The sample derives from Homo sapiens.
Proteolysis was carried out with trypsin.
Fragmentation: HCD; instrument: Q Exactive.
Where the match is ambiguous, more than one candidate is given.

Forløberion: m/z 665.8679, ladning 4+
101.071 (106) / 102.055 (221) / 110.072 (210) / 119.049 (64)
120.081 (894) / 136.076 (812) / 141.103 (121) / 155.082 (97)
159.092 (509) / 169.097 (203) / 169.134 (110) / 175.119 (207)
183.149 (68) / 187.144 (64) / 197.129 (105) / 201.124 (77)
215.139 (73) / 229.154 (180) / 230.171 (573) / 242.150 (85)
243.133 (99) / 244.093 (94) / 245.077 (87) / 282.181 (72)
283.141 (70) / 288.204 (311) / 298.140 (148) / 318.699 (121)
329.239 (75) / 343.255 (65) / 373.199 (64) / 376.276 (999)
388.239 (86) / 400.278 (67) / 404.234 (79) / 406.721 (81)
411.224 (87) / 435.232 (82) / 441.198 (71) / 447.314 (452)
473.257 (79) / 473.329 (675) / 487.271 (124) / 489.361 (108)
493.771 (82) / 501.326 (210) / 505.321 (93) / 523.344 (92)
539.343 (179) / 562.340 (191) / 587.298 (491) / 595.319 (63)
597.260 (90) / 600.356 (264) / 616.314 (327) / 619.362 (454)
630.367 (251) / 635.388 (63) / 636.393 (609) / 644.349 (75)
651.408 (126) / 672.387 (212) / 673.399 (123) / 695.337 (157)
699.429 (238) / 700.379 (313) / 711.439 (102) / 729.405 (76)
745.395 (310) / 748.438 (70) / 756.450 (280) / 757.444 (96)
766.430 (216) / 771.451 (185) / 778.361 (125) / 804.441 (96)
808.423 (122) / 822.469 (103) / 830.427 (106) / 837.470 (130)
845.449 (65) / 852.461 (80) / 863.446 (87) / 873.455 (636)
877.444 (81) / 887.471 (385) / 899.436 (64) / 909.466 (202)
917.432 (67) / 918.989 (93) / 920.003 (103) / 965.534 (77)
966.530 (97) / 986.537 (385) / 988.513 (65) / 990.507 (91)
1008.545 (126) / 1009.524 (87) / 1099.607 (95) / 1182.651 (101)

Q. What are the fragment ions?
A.
y1: 376.276
Imm-F: 120.081
a3: 473.329
b6: 873.455
intact tag: 230.171
y4: 619.362
y2: 447.314
b7: 986.537
b5: 745.395
b4: 630.367
Imm-E: 102.055
y5: 766.430
b3: 501.326
y3: 562.340
y6: 837.470
Imm-Q: 101.071
GN[Deamidated]A internal: 244.093
b2: 388.239
ANP internal: 283.141

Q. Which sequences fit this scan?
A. [TMT6plex]-GTLEDQIISANPLLEAFGN[Deamidated]AK[TMT6plex] [0.99]

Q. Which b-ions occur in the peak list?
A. b2, b3, b4, b5, b6 and b7.

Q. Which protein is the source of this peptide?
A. Myosin-2 (MYH2, Q9UKX2), residues 217 to 237; the same sequence is also encoded elsewhere (other genes: 4).